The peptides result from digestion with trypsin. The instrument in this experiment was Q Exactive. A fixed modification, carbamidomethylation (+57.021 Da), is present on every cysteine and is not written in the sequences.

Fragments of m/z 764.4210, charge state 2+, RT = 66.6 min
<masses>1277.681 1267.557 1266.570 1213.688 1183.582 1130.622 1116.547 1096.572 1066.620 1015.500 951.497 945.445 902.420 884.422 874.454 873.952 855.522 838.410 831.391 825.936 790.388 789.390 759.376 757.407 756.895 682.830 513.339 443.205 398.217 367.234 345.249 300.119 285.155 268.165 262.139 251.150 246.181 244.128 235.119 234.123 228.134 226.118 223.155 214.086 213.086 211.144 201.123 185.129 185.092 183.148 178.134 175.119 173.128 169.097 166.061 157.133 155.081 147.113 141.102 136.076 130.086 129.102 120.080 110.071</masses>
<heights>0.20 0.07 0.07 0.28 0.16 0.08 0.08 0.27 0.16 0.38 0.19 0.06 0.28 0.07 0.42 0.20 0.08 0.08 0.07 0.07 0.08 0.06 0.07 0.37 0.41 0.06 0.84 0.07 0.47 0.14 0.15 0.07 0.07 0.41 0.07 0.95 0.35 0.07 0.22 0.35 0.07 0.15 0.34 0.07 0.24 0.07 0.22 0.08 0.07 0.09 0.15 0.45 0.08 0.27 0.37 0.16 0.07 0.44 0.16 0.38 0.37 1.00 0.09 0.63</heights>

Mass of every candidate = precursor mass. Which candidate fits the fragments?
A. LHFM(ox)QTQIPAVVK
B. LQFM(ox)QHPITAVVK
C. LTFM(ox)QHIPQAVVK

Best fit: A

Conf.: 0.99
Assignments: {"129.10": "y1-H2O", "251.15": "b2", "513.34": "y5", "110.07": "imm. H", "398.22": "b3", "147.11": "y1", "268.17": "internal PAV", "1015.50": "b8", "130.09": "y1-NH3", "246.18": "y2", "223.16": "a2", "1213.69": "y11-CH4SO", "902.42": "b7", "169.10": "internal PA", "1277.68": "y11", "951.50": "b8-CH4SO", "1066.62": "y10-CH4SO", "141.10": "internal PA-CO", "1183.58": "b10", "345.25": "y3", "367.23": "internal PAVV", "120.08": "imm. F", "183.15": "internal IP-CO", "1130.62": "y10", "855.52": "y8", "443.21": "b7-NH3++", "211.14": "internal IP"}